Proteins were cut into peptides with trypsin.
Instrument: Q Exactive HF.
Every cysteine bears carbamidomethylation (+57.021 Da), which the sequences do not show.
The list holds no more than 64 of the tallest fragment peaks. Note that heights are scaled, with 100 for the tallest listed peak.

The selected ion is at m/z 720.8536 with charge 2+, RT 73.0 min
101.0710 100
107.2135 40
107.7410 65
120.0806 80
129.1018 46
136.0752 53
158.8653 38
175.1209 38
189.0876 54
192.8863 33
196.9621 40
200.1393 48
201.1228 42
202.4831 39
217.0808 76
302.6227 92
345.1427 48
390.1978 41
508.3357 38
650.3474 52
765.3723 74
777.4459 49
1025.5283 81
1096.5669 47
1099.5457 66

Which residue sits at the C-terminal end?
Residue: lysine (K).

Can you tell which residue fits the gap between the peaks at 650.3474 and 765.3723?
The gap is 115.0249, which matches aspartate (D), residue mass 115.0269.

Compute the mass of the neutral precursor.
The neutral mass is 1439.693 Da, from (m/z − 1.00728) × 2.

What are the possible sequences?
SEQAFIDFLNEK
Certainty: near certain

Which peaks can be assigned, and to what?
390.20 [y(3)] | 650.35 [y(5)] | 765.37 [y(6)] | 1025.53 [y(8)] | 1096.57 [y(9)] | 217.08 [b(2)] | 345.14 [b(3)] | 129.10 [y(1)-H2O] | 189.09 [a(2)] | 101.07 [Q immonium] | 120.08 [F immonium]